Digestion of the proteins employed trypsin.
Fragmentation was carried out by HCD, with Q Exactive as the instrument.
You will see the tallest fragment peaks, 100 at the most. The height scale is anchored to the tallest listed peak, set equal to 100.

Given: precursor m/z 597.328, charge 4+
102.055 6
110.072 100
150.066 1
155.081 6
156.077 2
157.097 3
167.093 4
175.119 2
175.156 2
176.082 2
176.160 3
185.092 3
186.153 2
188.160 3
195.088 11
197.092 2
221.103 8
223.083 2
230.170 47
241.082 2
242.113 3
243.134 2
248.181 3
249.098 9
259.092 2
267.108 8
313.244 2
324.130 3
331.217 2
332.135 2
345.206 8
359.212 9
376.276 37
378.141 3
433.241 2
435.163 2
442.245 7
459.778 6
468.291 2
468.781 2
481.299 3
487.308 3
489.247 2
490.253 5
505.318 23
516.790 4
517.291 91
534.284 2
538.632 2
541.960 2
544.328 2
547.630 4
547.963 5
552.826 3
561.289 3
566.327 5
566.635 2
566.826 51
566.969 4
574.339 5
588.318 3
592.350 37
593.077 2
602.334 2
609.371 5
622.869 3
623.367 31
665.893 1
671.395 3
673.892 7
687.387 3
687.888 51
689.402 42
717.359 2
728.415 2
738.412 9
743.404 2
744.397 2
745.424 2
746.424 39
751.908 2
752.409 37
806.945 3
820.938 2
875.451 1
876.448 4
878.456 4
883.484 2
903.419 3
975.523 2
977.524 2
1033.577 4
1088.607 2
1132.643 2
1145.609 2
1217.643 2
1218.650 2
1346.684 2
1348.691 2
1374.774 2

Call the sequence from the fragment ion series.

Precursor m/z = 597.328, charge = 4+, neutral mass = 2385.283 Da.

y-ion series, C-terminus onward, starting at 19.018 (water plus a proton):
y1 376.276: +357.258 = K(+229.16)
y2 505.318: +129.042 = E
y3 592.350: +87.032 = S
y4 689.402: +97.052 = P
y5 746.424: +57.022 = G
y6 883.484: +137.060 = H
Remainder from the last y ion to MH+: 1502.81 = a gap, left open

Reading from the N-terminal end, the b series starts at a proton (1.007):
b1 359.212: +358.205 = E with the terminal +229.16
b2 490.253: +131.041 = M
b3 561.289: +71.036 = A
b5 1033.577: +472.288 = a mass that would fit D + K(+229.16)
b6 1132.643: +99.066 = V
b8 1374.774: +242.131 = a mass that would fit E + L/I

Joining the ladders at b 1374.774 and y 883.484: 129.04 = E

That gives (tmt)-EMA[472.288]V[242.131]EHGPSEK(tmt); these steps do not settle the rest.

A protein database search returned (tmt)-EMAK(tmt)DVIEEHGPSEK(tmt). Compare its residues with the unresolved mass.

472.288 = K(tmt)D (calculated 472.285)
242.131 = IE (calculated 242.127)
The whole peptide comes to 2385.282 Da, against 2385.283 measured.

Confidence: 0.99
What each peak is: {"102.055": "imm. E", "110.072": "imm. H", "155.081": "GP internal", "157.097": "PS-28 internal", "167.093": "HG-28 internal", "185.092": "PS internal", "195.088": "HG internal", "230.170": "tag ion", "241.082": "EE-18 internal", "242.113": "GPS internal", "243.134": "IE internal", "249.098": "EH-18 internal", "259.092": "EE internal", "267.108": "EH internal", "324.130": "EHG internal", "331.217": "a_1", "345.206": "y_4^2+", "359.212": "b_1", "376.276": "y_1", "433.241": "y_6-18^2+", "442.245": "y_6^2+", "459.778": "b_4^2+", "487.308": "y_2-18", "490.253": "b_2", "505.318": "y_2", "517.291": "b_5^2+", "544.328": "AK(tmt)D internal", "547.630": "b_10^3+", "547.963": "b_10^3+ isotope", "561.289": "b_3", "566.635": "b_11^3+", "566.826": "b_6^2+", "574.339": "y_3-18", "592.350": "y_3", "593.077": "p-17^4+", "623.367": "b_7^2+", "671.395": "y_4-18", "687.888": "b_8^2+", "689.402": "y_4", "728.415": "y_5-18", "743.404": "b_9-18^2+", "746.424": "y_5", "752.409": "b_9^2+", "820.938": "b_10^2+", "883.484": "y_6", "1033.577": "b_5", "1132.643": "b_6", "1374.774": "b_8"}